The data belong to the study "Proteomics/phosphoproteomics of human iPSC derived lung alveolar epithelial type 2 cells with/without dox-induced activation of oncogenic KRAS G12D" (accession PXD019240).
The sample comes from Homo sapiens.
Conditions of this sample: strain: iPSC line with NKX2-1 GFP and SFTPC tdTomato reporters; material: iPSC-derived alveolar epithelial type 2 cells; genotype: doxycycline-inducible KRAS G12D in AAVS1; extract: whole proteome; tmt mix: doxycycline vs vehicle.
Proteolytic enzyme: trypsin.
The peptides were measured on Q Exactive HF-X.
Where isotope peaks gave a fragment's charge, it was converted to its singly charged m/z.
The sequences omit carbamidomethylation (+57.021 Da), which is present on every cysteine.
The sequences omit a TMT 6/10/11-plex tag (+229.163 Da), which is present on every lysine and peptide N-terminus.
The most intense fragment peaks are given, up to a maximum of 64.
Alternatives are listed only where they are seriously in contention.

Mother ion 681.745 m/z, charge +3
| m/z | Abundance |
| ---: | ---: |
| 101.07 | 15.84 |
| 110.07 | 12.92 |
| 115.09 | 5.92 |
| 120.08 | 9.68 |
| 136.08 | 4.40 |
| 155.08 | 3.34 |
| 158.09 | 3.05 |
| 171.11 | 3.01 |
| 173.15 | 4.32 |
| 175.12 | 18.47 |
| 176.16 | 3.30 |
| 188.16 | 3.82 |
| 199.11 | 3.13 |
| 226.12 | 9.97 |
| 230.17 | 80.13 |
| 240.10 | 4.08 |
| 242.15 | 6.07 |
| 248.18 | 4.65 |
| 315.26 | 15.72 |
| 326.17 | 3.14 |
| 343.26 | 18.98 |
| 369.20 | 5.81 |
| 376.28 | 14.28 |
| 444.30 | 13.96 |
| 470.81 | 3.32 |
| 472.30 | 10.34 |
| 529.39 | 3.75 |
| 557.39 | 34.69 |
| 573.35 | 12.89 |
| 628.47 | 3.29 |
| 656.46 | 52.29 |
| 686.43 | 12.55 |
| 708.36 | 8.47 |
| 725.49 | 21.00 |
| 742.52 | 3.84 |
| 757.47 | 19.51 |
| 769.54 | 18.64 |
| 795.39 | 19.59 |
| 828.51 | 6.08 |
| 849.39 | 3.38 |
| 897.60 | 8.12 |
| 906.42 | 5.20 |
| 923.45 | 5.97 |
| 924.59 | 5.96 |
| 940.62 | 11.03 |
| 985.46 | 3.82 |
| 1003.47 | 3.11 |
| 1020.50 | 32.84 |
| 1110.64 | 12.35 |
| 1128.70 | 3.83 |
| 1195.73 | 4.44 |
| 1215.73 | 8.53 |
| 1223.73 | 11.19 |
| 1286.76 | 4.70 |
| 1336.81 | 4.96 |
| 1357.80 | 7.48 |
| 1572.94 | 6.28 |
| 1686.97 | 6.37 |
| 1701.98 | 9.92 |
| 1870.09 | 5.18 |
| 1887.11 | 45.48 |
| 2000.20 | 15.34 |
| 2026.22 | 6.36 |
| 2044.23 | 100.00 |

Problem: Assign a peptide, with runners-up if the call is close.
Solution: IETIAASSTPTPIRK (confidence 99%)

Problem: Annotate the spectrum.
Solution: {"tag ion": 230.17, "a1+": 315.26, "b1+": 343.26, "y1+": 376.28, "a2+": 444.30, "y6++": 470.81, "b2+": 472.30, "b3+": 573.35, "b4+": 686.43, "y4-NH3+": 725.49, "y4+": 742.52, "b5+": 757.47, "b6+": 828.51, "y6+": 940.62, "y8+": 1128.70, "y9+": 1215.73, "y10+": 1286.76, "y11+": 1357.80}

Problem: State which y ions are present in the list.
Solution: y1, y4, y6, y8, y9, y10 and y11.

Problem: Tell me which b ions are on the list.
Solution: b1, b2, b3, b4, b5 and b6.